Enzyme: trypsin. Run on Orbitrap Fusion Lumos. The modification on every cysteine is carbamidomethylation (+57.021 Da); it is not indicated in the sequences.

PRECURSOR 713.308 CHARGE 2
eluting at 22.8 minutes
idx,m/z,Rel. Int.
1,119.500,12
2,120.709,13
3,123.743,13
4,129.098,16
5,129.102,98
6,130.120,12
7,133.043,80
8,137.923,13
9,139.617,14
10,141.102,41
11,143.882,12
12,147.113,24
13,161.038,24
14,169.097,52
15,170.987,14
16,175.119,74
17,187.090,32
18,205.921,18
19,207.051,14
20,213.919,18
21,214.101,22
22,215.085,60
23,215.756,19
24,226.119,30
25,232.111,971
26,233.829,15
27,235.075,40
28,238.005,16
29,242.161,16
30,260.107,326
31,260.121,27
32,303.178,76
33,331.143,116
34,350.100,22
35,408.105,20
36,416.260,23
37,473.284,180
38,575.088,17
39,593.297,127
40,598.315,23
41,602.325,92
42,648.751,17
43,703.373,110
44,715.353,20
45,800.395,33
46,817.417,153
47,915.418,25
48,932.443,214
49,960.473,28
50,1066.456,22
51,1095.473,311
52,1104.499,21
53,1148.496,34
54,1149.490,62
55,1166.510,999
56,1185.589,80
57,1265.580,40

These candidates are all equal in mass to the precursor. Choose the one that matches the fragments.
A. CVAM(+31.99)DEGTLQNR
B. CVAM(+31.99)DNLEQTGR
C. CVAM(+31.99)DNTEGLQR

The answer is C. The number of matched b and y ions is 8 for A, 9 for B and 13 for C.

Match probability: 90%
Peak annotations: y1 at 175.119, y2 at 303.178, y3 at 416.260, y4 at 473.284, y5 at 602.325, y6 at 703.373, y7 at 817.417, y8 at 932.443, y9 at 1095.473, y10 at 1166.510, y11 at 1265.580, b2 at 260.107, b3 at 331.143, y7-NH3 at 800.395, y8-NH3 at 915.418, y10-H2O at 1148.496, y10-NH3 at 1149.490, a1 at 133.043, a2 at 232.111, int(AM(+31.99)) at 235.075, int(AM(+31.99)D) at 350.100